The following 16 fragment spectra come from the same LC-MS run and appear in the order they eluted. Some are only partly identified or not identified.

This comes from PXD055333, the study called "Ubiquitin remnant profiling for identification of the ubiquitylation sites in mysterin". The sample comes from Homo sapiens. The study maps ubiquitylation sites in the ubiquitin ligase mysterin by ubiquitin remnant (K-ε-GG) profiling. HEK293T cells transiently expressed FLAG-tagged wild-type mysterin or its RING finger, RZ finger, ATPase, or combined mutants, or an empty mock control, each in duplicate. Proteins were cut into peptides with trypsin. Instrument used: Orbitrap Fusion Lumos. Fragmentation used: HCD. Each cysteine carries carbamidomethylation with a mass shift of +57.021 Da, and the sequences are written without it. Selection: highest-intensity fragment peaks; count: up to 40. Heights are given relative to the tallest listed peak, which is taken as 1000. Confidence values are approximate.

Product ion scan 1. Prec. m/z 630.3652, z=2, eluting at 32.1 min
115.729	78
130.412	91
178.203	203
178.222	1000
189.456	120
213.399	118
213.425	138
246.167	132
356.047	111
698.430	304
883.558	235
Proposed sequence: TFQGKPIK[GG]AR (prob. 0.60); other (prob. 0.40)
Fragment annotation: y5 698.430, y7 883.558

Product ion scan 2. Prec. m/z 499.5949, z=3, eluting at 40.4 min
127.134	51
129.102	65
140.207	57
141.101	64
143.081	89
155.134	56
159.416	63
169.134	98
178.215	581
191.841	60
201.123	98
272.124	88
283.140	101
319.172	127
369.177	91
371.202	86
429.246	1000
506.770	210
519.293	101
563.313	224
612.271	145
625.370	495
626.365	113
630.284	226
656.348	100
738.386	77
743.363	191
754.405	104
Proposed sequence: K[GG]GQDSIEPVPGQK (prob. 0.90)
From protein: Translation initiation factor eIF2B subunit gamma (EIF2B3, Q9NR50)
Residues: 134-146
Order taken from the database: K1-S5, P8-V9, P10-K13
Fragment annotation: y1-H2O 129.102, SI internal 201.123, b2-NH3 283.140, y4 429.246, b5-H2O 612.271, y6 625.370, b5 630.284, b6 743.363, y7 754.405

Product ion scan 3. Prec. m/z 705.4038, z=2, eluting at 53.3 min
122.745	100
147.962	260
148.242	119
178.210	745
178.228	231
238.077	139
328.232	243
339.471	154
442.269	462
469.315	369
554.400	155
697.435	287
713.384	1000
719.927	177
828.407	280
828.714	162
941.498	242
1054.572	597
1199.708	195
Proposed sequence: K[GG]LLLDPSSPPTK (prob. 0.90)
From protein: Ragulator complex protein LAMTOR1 (LAMTOR1, Q6IAA8)
Residues: 20-31
Order taken from the database: K1-L2, P6-S8, P9-K12
Fragment annotation: a2 328.232, y4 442.269, b3 469.315, b5 697.435, y7 713.384, y8 828.407, y9 941.498, y10 1054.572

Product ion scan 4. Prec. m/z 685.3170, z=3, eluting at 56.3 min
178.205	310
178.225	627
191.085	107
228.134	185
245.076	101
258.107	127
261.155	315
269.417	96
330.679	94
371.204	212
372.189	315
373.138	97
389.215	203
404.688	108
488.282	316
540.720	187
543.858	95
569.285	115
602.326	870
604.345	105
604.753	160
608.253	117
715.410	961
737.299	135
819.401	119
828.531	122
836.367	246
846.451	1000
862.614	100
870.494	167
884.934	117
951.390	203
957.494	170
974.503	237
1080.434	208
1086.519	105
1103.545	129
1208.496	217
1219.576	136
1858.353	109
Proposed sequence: M[Oxidation]SMK[GG]EVDEQMLNVQNK (prob. 0.85); MSM[Oxidation]K[GG]EVDEQMLNVQNK (prob. 0.10)
Order taken from the database: M1-K4, N15-K16
Fragment annotation (top candidate): LN internal 228.134, DE internal 245.076, EQ internal 258.107, y2 261.155, y3-H2O 371.204, y3-NH3 372.189, DEQ internal 373.138, y3 389.215, y4 488.282, b8(2+) 540.720, y5 602.326, b9(2+) 604.753, b4 608.253, y6 715.410, b5 737.299, b6 836.367, y7 846.451, b7 951.390, y8 974.503, b8 1080.434, y9-NH3 1086.519, y9 1103.545, b9 1208.496

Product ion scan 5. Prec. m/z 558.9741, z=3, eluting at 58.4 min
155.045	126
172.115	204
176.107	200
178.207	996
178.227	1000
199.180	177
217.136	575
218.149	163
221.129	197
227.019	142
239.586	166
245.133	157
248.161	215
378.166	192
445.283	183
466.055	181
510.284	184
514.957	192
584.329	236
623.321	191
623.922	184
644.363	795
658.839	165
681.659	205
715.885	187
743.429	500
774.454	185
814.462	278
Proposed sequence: FTELQK[GG]AVGPEITK (prob. 0.90)
From protein: Serine/threonine-protein phosphatase 2A 65 kDa regulatory subunit A alpha isoform (PPP2R1A, P30153)
Residues: 267-280
Order taken from the database: F1-E3, L4-K6, G9-I12, T13-K14
Fragment annotation: a2 221.129, y2 248.161, b3 378.166, y6 644.363, y7 743.429, y8 814.462

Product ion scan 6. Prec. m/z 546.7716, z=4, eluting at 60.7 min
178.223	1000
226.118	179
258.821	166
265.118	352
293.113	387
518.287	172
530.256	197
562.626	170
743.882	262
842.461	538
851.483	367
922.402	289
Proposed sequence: YEYK[GG]SDQWKPLNLEEK (prob. 0.80); YEYKSDQWK[GG]PLNLEEK (prob. 0.05)
From protein: Eukaryotic translation initiation factor 4 gamma 1 (EIF4G1, Q04637)
Residues: 594-609
Fragment annotation (top candidate): a2 265.118, b2 293.113, y4 518.287, y12(2+) 743.882, y7 842.461

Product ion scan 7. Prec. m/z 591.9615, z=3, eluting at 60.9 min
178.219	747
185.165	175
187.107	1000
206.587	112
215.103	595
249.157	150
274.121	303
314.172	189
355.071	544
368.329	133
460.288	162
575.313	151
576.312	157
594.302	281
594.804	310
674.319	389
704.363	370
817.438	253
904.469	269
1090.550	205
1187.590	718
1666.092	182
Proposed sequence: DVVICPDASLEDAK[GG]K (prob. 0.98)
From protein: Parkinson disease protein 7 (PARK7, Q99497)
Residues: 49-63
Order taken from the database: D1-V2, D7-A8, A13-K15
Fragment annotation: a2 187.107, b2 215.103, IC internal 274.121, b3 314.172, y3 460.288, y4 575.313, y10(2+) 594.302, y10(2+) M+1 594.804, y11(2+) 674.319, y5 704.363, y6 817.438, y7 904.469, y9 1090.550, y10 1187.590

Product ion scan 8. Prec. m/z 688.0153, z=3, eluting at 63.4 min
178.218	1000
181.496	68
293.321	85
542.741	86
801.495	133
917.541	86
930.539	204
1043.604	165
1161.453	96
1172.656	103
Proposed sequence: ETDGTEGTVEIETVK[GG]LAR (prob. 0.60); other (prob. 0.40)
Fragment annotation: y6 801.495, y7 930.539, y8 1043.604, y9 1172.656

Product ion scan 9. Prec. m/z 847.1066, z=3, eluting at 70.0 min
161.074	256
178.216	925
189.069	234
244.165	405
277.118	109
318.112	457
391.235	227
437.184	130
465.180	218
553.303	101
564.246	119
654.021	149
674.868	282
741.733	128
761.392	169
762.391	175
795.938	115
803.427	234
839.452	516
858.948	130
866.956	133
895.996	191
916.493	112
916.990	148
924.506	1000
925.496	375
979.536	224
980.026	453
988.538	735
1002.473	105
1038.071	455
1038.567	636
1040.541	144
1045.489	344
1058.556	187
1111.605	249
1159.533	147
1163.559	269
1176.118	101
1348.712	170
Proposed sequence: GMEFVQGLSK[GG]PGRPHQWVFPK (prob. 0.99)
From protein: E3 ubiquitin-protein ligase RNF213 (RNF213, Q63HN8)
Residues: 4288-4308
Order taken from the database: G1-M2, P11-V18, P20-K21
Fragment annotation: a2 161.074, b2 189.069, y2 244.165, EF internal 277.118, b3 318.112, y3 391.235, a4 437.184, b4 465.180, b5 564.246, y11(2+) 674.868, y12(2+) 795.938, y13(2+) 839.452, y14(2+) 895.996, y15(2+) 924.506, y16-H2O(2+) 979.536, y16-NH3(2+) 980.026, y16(2+) 988.538, y17(2+) 1038.071, y17(2+) M+1 1038.567, y18(2+) 1111.605, y19(2+) 1176.118, y11 1348.712

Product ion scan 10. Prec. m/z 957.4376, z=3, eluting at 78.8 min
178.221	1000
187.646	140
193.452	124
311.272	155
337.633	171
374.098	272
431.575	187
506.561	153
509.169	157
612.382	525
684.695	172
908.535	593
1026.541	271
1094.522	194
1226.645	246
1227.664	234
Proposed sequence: EM[Oxidation]DYETEVEMEK[GG]GFNPAQPLNIR (prob. 0.45); EMDYETEVEM[Oxidation]EK[GG]GFNPAQPLNIR (prob. 0.10); other (prob. 0.45)
Fragment annotation (top candidate): b3-H2O 374.098, y5 612.382, y8 908.535, y11 1226.645

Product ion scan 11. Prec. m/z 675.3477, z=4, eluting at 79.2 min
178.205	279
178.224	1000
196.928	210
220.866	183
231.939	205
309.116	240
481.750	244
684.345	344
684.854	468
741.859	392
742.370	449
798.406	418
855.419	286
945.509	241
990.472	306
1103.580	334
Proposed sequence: VFVHYTGWLLDGTK[GG]FDSSLDRK (prob. 0.45); VFVHYTGWLLDGTKFDSSLDRK[GG] (prob. 0.15); other (prob. 0.40)
Fragment annotation (top candidate): y11(2+) 684.345, y12(2+) 741.859, y13(2+) 798.406, b8 990.472, b9 1103.580

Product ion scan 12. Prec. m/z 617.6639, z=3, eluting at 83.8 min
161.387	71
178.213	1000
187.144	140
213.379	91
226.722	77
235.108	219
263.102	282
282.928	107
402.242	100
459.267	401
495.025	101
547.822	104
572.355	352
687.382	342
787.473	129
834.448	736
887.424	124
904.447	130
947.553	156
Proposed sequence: QGK[GG]FEVTIFDLGGGIR (prob. 0.90)
From protein: ADP-ribosylation factor-like protein 13B (ARL13B, Q3SXY8)
Residues: 62-77
Order taken from the database: Q1-T7, G13-R16
Fragment annotation: FD-CO internal 235.108, FD internal 263.102, y4 402.242, y5 459.267, y6 572.355, y7 687.382, y8 834.448, b7-NH3 887.424, b7 904.447

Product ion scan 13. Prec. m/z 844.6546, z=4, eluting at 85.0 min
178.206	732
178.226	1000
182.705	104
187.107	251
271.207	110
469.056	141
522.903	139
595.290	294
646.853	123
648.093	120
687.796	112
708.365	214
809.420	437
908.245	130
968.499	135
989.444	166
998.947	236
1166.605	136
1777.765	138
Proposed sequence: DVPAYSQDTFK[GG]VHYENNSPFLTITSMTR (prob. 0.60); other (prob. 0.40)
Fragment annotation: a2 187.107, y5 595.290, y6 708.365, y7 809.420, y10 1166.605

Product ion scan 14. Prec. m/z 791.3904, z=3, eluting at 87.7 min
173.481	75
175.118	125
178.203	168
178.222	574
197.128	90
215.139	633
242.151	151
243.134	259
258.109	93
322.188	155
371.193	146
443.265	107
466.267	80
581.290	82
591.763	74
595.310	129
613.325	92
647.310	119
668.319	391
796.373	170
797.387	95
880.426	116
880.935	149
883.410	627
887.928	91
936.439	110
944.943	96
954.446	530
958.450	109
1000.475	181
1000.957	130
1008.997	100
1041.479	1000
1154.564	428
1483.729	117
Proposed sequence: EILQEFESK[GG]LSASQSCVFR (prob. 0.99)
From protein: DNA excision repair protein ERCC-6 (ERCC6, Q03468)
Residues: 1449-1467
Order taken from the database: E1-I2, L3-Q4, F6-E7, S8-K9, C16-V17
Fragment annotation: y1 175.118, a2 215.139, LQ internal 242.151, b2 243.134, QE internal 258.109, y2 322.188, LQE internal 371.193, SK[GG]L internal 443.265, b4-H2O 466.267, y4 581.290, b5-H2O 595.310, b5 613.325, y5 668.319, y6 796.373, y14(2+) 880.426, y14(2+) M+1 880.935, y7 883.410, b15-NH3(2+) 887.928, y8-H2O 936.439, y15(2+) 944.943, y8 954.446, b8-H2O 958.450, y9 1041.479, y10 1154.564, y12 1483.729

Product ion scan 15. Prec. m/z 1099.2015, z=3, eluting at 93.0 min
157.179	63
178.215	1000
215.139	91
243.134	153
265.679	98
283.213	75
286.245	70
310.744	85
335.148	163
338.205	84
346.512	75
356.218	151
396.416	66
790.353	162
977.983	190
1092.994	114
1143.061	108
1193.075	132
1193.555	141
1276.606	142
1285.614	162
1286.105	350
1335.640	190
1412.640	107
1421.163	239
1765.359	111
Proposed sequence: EILVGDVGQTVDDPYATFVK[GG]MLPDKDCR (prob. 0.90)
From protein: Cofilin-1 (CFL1, P23528)
Residues: 54-81
Order taken from the database: E1-I2, G5-V7, G8-Q9, T10-V11, P14-V19, K20-L22, P23-D26, C27-R28
Fragment annotation: a2 215.139, b2 243.134, y2 335.148, b3-H2O 338.205, b3 356.218, y6 790.353, y15(2+) 977.983, y17(2+) 1092.994, y19(2+) 1193.075, y9 1276.606, y21(2+) 1285.614, y21(2+) M+1 1286.105, y24-NH3(2+) 1412.640, y24(2+) 1421.163

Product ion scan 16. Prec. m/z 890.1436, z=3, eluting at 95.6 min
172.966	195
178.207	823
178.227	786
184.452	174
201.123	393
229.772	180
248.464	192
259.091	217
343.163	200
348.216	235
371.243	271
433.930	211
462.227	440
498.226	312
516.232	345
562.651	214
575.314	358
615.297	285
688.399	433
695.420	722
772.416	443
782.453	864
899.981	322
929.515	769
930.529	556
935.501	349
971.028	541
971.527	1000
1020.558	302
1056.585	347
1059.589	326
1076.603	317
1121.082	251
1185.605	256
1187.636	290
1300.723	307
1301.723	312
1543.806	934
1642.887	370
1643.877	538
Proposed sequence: LSVEEAVAAGVVGGEIQEK[GG]LLSAER (prob. 0.99)
From protein: Epiplakin (EPPK1, P58107)
Order taken from the database: L1-S2, V3-A6, G10-V11, G13-E15, S22-R25
Fragment annotation: b2 201.123, VGGE internal 343.163, y4 462.227, y5 575.314, y6 688.399, y13(2+) 772.416, y16(2+) 899.981, y7 930.529, y17(2+) 935.501, y18(2+) 971.028, y18(2+) M+1 971.527, y19(2+) 1020.558, y8 1059.589, y9 1187.636, y10 1300.723, y10 M+1 1301.723, y13 1543.806, y14 1642.887, y14 M+1 1643.877